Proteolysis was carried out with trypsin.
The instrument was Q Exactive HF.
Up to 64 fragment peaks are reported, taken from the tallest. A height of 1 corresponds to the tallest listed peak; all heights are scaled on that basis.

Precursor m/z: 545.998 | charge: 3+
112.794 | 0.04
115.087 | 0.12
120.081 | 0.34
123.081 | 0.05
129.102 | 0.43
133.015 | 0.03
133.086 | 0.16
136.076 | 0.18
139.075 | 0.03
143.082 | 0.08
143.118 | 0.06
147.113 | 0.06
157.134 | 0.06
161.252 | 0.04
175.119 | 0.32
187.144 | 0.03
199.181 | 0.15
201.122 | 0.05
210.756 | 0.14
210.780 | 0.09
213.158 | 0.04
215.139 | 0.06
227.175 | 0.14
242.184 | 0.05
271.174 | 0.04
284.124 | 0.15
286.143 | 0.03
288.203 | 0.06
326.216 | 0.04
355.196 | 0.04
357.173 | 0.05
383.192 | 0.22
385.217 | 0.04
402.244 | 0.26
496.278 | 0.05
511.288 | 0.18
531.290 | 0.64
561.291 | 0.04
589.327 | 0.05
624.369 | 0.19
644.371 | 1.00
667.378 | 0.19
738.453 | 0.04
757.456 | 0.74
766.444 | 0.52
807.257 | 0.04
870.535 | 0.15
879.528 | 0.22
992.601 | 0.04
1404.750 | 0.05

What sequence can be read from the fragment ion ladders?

The precursor ion at m/z 545.998 carries charge 3+, so its neutral mass is 1634.972 Da.

Series: y; read from: C-terminus; start: water plus a proton (19.018):
y1 175.119: +156.101 = R
y2 288.203: +113.084 = L/I
y3 402.244: +114.041 = N
y4 531.290: +129.046 = E
y5 644.371: +113.081 = L/I
y6 757.456: +113.085 = L/I
y7 870.535: +113.079 = L/I
Gap from the last y ion to MH+: 765.44 = an unread stretch

b series, N-terminal end first, starting from the mass of a proton (1.007):
b2 143.082: +142.075 = tentatively A + A
b 667.378: +524.296 = an unread stretch
b 766.444: +99.066 = V
b 879.528: +113.084 = L/I
b 992.601: +113.073 = L/I

From these steps alone: <142.075><524.296>VLLLENLR. I and L are not distinguished.

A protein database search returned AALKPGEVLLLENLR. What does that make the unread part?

142.075 Da is AA, whose residues add up to 142.074.
524.296 Da is LKPGE, whose residues add up to 524.296.
Total: 1634.972 Da calculated, 1634.972 Da from the precursor.

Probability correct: 0.99
Explained peaks:
mz,ion
115.087,a2
143.082,b2
175.119,y1
199.181,internal LL-CO
213.158,internal VL
227.175,internal LL
242.184,internal LK
271.174,y2-NH3
284.124,internal PGE
286.143,internal GEV
288.203,y2
357.173,internal LEN
383.192,internal PGEV
385.217,y3-NH3
402.244,y3
496.278,internal PGEVL
531.290,y4
644.371,y5
667.378,b7
738.453,y13-H2O(2+)
757.456,y6
766.444,b8
870.535,y7
879.528,b9
992.601,b10